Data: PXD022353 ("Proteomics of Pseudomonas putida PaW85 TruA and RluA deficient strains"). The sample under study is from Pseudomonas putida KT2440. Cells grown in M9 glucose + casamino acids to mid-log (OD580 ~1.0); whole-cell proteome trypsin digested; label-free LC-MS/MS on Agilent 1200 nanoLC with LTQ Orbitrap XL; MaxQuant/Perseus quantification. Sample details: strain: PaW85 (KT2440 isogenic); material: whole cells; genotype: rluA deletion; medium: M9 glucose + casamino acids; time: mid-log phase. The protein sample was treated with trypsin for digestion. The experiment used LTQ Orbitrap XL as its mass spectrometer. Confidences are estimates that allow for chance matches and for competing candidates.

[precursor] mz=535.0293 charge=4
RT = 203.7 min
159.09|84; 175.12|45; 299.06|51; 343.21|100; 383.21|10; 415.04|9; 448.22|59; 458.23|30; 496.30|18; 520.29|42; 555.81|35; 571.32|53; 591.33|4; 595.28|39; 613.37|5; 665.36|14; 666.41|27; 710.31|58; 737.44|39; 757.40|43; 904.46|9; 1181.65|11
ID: ITRIEPSLEAAFVDFGSER - 90%
Molecular formula: C95H149N25O31
Calculated monoisotopic mass: 2136.0851 Da
Intensity explained: 38%
Backbone bonds with an ion: 8 of 18
From protein: Ribonuclease E (rne, Q88LM4)
Species: Pseudomonas putida
Peak assignments: y1 = 175.12, y4 = 448.22, b9++ = 520.29, b10++ = 555.81, b11++ = 591.33, y5 = 595.28, b5 = 613.37, y6 = 710.31, b11 = 1181.65